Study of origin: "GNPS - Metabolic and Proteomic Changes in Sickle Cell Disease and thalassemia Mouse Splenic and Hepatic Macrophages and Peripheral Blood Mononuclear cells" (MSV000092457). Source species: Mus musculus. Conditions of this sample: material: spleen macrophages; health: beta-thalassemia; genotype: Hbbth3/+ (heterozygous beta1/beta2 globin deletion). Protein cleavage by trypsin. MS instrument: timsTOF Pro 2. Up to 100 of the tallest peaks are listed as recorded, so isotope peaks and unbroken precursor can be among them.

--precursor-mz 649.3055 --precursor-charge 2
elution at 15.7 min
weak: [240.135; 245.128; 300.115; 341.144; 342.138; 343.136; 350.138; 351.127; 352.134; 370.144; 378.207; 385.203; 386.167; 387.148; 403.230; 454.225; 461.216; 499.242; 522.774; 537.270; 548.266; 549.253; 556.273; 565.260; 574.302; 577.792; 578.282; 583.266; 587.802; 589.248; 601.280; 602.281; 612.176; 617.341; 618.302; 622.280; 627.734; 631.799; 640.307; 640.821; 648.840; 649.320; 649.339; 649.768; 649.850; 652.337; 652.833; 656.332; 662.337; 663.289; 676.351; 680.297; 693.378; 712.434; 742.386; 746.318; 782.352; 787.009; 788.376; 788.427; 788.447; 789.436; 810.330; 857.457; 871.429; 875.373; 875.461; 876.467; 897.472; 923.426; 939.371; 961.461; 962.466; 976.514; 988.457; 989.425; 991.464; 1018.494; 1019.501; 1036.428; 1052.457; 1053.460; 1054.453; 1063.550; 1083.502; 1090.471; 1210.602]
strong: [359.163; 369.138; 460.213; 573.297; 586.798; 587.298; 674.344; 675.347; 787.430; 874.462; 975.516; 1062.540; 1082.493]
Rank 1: C[Pyro-carbamidomethyl]RKAYFGGEAR
ID confidence: 0.25
Competing matches: -
Annotated peaks: 1052.457: b9 | 1053.460: b9 isotope | 618.302: y6-H2O | 245.128: y5++ | 640.307: prec-H2O++ | 499.242: b4 | 923.426: b8 | 300.115: b2 | 782.352: y7-NH3